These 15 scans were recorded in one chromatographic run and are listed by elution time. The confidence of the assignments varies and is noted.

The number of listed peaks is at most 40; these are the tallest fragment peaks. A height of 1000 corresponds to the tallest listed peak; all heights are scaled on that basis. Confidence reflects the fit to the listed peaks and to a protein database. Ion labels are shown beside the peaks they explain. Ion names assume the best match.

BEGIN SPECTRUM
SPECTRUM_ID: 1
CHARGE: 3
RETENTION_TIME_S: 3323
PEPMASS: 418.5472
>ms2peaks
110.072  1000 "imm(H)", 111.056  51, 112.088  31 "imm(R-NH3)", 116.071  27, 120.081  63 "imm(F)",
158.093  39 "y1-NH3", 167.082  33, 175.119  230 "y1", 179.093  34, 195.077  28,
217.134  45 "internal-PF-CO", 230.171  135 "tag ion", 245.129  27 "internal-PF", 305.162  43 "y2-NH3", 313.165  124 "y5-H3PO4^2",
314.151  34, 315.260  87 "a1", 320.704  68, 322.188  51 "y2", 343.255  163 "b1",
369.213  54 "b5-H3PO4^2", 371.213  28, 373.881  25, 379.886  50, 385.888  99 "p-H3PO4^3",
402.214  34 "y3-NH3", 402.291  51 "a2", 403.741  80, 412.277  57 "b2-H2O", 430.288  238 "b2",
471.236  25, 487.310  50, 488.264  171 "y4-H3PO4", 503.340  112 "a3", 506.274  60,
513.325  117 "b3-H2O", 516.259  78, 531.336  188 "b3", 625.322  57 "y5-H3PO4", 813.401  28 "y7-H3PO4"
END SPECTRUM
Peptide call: (+229.16)-LSTHS(+79.97)PFR
Certainty: 0.99

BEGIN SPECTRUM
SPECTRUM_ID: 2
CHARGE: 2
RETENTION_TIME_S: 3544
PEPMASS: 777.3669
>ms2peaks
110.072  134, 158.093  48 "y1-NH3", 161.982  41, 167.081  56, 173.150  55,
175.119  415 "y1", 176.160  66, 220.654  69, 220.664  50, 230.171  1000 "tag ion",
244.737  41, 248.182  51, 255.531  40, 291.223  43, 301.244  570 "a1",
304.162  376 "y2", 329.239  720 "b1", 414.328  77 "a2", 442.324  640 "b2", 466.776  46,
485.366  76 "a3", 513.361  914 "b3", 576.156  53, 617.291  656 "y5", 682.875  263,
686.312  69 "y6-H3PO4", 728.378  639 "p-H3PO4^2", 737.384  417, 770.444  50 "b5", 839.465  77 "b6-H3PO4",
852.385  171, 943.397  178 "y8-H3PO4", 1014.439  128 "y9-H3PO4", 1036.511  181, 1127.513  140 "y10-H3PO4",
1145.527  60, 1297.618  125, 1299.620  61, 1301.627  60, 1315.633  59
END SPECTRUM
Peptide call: (+229.16)-VLAPC(+57.02)S(+79.97)PSEER
Certainty: 0.99

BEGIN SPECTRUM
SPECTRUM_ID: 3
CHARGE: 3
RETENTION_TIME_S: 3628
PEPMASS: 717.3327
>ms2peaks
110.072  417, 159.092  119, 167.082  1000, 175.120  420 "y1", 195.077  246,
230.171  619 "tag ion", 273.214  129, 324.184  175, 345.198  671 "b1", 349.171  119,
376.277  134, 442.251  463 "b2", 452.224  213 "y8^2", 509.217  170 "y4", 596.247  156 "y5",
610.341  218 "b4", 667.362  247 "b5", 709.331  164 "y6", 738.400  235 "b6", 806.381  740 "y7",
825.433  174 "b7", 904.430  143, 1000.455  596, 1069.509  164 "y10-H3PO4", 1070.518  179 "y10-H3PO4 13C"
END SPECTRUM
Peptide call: (+229.16)-DPPAGASASPS(+79.97)PPLSSC(+57.02)SR
Certainty: 0.65
Alternative assignments: (+229.16)-DPPAGASAS(+79.97)PSPPLSSC(+57.02)SR (0.30)

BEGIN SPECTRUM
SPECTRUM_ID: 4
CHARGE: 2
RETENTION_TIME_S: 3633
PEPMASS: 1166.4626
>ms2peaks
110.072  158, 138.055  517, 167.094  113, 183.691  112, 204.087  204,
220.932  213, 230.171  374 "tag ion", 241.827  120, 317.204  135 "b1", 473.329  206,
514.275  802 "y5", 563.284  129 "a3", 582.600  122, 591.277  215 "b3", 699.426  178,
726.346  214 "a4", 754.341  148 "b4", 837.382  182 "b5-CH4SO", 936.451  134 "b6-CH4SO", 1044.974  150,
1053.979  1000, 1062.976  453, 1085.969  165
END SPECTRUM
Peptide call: (+229.16)-SNC(+57.02)YM(+15.99)VC(+57.02)AGESM(+15.99)S(+79.97)PGQGR
Certainty: 0.50
Alternative assignments: (+229.16)-SNC(+57.02)YM(+15.99)VC(+57.02)AGES(+79.97)M(+15.99)SPGQGR (0.10); something unlisted (0.40)

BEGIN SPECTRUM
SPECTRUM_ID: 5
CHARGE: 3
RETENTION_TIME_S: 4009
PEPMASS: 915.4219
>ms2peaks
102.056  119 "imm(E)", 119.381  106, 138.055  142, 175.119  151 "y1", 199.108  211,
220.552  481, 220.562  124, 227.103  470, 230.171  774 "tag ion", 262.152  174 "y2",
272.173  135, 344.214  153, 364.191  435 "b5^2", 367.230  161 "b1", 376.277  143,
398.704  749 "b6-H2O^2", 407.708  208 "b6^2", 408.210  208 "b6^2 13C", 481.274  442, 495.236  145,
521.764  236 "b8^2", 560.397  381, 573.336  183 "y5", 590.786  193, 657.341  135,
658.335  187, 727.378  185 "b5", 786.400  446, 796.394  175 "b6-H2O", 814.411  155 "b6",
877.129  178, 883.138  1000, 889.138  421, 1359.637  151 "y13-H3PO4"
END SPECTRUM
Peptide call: (+229.16)-HTGMASIDSSAPETTSDSS(+79.97)PTLSR
Certainty: 0.40
Alternative assignments: (+229.16)-HTGMASIDSSAPETTS(+79.97)DSSPTLSR (0.15); (+229.16)-HTGMASIDSSAPETTSDS(+79.97)SPTLSR (0.15); (+229.16)-HTGMASIDSSAPETT(+79.97)SDSSPTLSR (0.10); something unlisted (0.20)

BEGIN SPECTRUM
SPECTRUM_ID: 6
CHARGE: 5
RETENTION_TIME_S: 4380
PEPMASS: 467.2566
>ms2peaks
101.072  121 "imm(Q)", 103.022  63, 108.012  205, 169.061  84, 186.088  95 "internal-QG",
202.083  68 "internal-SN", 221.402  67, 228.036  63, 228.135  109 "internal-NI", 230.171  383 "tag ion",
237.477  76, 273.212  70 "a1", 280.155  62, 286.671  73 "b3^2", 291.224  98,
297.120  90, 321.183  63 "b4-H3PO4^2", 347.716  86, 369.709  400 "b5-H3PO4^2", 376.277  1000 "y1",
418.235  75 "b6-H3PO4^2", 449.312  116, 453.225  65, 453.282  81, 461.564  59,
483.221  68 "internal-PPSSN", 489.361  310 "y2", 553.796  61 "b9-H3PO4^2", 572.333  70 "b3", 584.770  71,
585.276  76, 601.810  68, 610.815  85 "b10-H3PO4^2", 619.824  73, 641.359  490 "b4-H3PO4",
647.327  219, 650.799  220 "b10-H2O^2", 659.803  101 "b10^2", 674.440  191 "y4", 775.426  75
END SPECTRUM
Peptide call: (+229.16)-ARDS(+79.97)PPPSSNIVQGQIK(+229.16)
Certainty: 0.99

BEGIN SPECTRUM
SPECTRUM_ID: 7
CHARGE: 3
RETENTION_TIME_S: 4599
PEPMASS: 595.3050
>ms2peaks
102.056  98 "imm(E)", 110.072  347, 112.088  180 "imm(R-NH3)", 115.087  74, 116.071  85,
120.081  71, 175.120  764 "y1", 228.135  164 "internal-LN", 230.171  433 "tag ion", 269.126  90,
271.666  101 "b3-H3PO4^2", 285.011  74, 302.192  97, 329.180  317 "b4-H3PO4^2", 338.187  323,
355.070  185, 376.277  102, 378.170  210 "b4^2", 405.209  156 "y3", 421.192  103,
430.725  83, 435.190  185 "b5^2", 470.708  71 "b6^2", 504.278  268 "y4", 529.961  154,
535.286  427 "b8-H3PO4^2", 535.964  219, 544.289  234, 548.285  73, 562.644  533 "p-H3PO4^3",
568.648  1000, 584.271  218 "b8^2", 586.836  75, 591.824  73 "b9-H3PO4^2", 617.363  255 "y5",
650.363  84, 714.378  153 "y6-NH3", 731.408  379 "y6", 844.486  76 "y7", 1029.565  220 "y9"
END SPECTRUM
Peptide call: (+229.16)-S(+79.97)RSDNALNLVTER
Certainty: 0.60
Alternative assignments: (+229.16)-SRS(+79.97)DNALNLVTER (0.40)

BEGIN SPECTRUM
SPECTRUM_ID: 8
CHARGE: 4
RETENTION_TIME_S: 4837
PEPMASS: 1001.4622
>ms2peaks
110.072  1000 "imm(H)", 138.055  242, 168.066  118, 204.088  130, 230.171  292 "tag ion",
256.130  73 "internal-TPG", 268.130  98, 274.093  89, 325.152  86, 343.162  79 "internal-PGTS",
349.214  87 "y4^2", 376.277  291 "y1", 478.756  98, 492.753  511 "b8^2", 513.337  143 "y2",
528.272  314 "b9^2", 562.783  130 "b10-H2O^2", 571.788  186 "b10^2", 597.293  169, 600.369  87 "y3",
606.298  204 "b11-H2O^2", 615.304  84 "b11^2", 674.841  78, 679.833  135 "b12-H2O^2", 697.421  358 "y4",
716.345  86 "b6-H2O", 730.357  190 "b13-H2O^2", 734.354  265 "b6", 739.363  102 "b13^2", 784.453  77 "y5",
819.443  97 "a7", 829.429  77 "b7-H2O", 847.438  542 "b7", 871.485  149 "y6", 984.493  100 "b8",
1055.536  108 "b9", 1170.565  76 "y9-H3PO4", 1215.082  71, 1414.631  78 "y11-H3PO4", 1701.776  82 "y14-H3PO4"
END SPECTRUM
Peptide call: (+229.16)-GEGSSSLHASSFTPGTSPTSVSSLDEDS(+79.97)DSSPSHK(+229.16)
Certainty: 0.40
Alternative assignments: (+229.16)-GEGSSSLHASS(+79.97)FTPGTSPTSVSSLDEDSDSSPSHK(+229.16) (0.20); (+229.16)-GEGSSSLHAS(+79.97)SFTPGTSPTSVSSLDEDSDSSPSHK(+229.16) (0.15); something unlisted (0.25)

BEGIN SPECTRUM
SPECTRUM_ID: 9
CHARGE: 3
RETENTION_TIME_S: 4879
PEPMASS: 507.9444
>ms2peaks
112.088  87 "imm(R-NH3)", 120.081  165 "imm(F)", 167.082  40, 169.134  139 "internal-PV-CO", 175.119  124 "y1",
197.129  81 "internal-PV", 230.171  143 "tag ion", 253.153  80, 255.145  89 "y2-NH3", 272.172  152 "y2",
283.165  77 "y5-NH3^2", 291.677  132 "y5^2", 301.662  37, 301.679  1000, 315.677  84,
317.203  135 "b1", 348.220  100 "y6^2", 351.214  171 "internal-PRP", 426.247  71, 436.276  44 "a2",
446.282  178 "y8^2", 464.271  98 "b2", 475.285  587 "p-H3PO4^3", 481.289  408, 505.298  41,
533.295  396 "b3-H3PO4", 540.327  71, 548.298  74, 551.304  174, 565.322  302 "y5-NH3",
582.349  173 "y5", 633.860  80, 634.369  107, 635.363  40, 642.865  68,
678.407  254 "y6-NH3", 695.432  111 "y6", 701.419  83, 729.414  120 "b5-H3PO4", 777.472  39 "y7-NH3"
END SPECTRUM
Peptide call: (+229.16)-SFS(+79.97)PVLGPRPR
Certainty: 0.99

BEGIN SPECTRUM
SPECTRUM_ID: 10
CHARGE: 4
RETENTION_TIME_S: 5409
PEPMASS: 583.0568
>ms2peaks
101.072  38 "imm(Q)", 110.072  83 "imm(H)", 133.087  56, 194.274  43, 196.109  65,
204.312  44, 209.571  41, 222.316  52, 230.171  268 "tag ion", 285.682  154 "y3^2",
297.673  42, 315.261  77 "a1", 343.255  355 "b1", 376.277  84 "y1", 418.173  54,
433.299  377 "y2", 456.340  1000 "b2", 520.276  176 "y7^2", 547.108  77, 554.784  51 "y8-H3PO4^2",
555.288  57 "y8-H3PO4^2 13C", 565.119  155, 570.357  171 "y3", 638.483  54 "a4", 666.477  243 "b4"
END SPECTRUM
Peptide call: (+229.16)-LIPITGGNAGS(+79.97)PEDQHGK(+229.16)
Certainty: 0.85
Alternative assignments: something unlisted (0.15)

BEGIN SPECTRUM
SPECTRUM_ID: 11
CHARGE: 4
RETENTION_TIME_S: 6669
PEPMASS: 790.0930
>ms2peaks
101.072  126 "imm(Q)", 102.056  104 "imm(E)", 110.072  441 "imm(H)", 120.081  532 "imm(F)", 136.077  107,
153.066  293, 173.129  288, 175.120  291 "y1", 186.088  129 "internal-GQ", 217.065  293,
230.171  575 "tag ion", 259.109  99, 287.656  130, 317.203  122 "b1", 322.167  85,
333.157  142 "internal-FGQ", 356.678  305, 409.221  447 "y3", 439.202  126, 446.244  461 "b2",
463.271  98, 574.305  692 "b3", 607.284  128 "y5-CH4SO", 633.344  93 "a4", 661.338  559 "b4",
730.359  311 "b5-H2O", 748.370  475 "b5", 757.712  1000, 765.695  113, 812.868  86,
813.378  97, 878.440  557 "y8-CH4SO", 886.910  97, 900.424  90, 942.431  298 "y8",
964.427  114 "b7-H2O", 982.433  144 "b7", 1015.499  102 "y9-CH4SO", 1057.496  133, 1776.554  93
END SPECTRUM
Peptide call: (+229.16)-SEQSSM(+15.99)SIEFGQES(+79.97)PEHSLAM(+15.99)DFSR
Certainty: 0.85
Alternative assignments: something unlisted (0.15)

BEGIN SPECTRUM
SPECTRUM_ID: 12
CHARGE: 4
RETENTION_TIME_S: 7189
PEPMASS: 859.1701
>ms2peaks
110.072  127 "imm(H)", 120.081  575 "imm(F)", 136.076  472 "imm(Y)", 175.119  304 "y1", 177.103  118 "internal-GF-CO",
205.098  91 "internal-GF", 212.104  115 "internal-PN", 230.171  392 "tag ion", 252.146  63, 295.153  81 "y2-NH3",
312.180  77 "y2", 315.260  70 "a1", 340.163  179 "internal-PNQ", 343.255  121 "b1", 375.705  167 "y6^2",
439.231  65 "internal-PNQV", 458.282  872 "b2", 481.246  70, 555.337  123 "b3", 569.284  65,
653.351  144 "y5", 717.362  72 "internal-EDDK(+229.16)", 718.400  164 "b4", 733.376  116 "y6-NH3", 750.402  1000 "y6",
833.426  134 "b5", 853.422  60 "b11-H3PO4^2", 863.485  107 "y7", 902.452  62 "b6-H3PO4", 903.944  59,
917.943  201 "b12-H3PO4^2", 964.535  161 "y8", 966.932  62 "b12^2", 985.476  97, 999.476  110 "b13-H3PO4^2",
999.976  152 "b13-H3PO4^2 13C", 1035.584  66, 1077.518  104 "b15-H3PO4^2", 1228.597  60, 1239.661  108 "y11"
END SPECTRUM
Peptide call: (+229.16)-LDPYDS(+79.97)SEDDK(+229.16)EYVGFATLPNQVHR
Certainty: 0.70
Alternative assignments: (+229.16)-LDPYDSS(+79.97)EDDK(+229.16)EYVGFATLPNQVHR (0.30)

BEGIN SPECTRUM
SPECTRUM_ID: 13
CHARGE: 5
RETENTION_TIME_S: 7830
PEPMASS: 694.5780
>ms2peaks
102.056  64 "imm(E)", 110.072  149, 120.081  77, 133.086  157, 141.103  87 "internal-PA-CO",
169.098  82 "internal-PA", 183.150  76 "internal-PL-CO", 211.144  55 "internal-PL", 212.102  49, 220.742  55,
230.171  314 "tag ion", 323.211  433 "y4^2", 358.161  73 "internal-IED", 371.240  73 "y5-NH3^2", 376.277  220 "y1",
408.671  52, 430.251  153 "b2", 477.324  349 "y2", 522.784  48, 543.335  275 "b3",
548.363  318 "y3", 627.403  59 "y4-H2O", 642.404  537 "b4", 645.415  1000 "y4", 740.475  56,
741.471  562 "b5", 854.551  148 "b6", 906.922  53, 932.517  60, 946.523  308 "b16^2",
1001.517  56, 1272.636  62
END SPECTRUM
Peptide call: (+229.16)-AELVVIEDAATPREPAPLNGS(+79.97)AAELPATK(+229.16)
Certainty: 0.75
Alternative assignments: (+229.16)-AELVVIEDAAT(+79.97)PREPAPLNGSAAELPATK(+229.16) (0.15)

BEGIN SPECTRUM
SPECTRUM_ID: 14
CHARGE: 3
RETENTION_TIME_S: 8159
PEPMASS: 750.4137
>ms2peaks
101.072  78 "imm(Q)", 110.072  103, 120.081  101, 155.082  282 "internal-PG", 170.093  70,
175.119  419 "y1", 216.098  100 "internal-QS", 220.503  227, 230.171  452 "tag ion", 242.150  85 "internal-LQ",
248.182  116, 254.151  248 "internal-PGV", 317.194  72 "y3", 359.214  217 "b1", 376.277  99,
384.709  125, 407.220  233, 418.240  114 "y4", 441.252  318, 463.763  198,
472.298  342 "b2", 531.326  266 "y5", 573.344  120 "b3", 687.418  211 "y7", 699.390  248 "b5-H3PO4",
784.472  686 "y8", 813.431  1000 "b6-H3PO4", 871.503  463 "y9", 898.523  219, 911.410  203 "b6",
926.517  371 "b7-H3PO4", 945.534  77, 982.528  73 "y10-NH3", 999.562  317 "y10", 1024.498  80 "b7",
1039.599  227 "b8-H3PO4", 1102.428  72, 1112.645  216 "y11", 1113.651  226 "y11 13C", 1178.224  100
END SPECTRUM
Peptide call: (+229.16)-ELTGS(+79.97)NLLLQSPGVLTAAR
Certainty: 0.90
Alternative assignments: (+229.16)-ELT(+79.97)GSNLLLQSPGVLTAAR (0.05)

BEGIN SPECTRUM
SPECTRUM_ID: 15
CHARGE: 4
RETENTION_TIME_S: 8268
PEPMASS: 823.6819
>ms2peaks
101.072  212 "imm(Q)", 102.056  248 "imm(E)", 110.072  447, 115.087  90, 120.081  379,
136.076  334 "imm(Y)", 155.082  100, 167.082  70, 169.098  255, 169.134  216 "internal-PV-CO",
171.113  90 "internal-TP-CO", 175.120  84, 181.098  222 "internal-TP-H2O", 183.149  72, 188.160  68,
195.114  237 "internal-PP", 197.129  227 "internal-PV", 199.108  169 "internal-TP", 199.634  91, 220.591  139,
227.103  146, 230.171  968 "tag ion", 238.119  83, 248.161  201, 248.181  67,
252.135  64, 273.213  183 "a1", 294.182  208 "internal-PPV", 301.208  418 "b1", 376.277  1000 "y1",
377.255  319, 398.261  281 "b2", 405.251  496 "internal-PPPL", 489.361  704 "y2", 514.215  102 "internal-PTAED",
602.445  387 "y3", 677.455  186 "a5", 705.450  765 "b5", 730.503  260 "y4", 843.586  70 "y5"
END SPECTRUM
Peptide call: (+229.16)-APPPLPPVY(+79.97)SM(+15.99)ETETPTAEDIQLLK(+229.16)
Certainty: 0.50
Alternative assignments: (+229.16)-APPPLPPVYSM(+15.99)ETET(+79.97)PTAEDIQLLK(+229.16) (0.20); (+229.16)-APPPLPPVYS(+79.97)M(+15.99)ETETPTAEDIQLLK(+229.16) (0.10); something unlisted (0.20)

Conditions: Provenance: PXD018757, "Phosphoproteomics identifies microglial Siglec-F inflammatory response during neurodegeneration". Species: Mus musculus. Recorded for this sample: method: TMT labelled, phosphopeptide enrichment, LC-MS/MS. The proteins underwent trypsin digestion. These are HCD spectra.